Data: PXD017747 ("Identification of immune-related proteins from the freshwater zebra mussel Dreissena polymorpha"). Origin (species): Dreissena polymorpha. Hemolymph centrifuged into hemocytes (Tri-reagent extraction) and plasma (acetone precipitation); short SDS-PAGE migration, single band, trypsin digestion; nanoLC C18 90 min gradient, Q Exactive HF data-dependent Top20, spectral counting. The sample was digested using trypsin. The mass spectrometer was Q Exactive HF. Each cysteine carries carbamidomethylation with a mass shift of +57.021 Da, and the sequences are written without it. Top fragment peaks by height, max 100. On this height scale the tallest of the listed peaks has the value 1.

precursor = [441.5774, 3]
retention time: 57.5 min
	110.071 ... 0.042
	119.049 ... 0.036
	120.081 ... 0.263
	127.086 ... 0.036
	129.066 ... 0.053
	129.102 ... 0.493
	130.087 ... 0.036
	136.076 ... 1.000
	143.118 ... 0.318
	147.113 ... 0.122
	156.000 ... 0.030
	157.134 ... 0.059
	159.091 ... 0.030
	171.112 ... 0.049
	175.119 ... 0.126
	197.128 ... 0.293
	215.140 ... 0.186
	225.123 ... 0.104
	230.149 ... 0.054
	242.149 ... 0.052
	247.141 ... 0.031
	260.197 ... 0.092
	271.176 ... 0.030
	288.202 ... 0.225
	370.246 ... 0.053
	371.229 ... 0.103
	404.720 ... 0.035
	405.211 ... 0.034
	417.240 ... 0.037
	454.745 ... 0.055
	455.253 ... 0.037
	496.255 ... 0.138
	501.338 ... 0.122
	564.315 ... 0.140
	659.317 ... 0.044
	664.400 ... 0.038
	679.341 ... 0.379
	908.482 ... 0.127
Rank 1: KGFYYYIQIK
ID confidence: 0.99
Chemical formula: C67H95N13O15; Error: +2.5 ppm; Explained intensity: 50%; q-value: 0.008; Protein: Complement component C3 (DPMN_187056, A0A9D4I8Q4); Position in protein: 155-164; Species: Dreissena polymorpha; Neutral mass: 1321.710 Da; Residues the ladder does not order: K1-Y4, I7-Q8
Ion assignments: imm. Y 136.08; y1-H2O 129.10; imm. F 120.08; b4 496.26; y4 501.34; y1 147.11; y3-NH3 371.23; y2 260.20; y3-H2O 370.25; b5 659.32; y5 664.40; y1-NH3 130.09; int. YIQ 405.21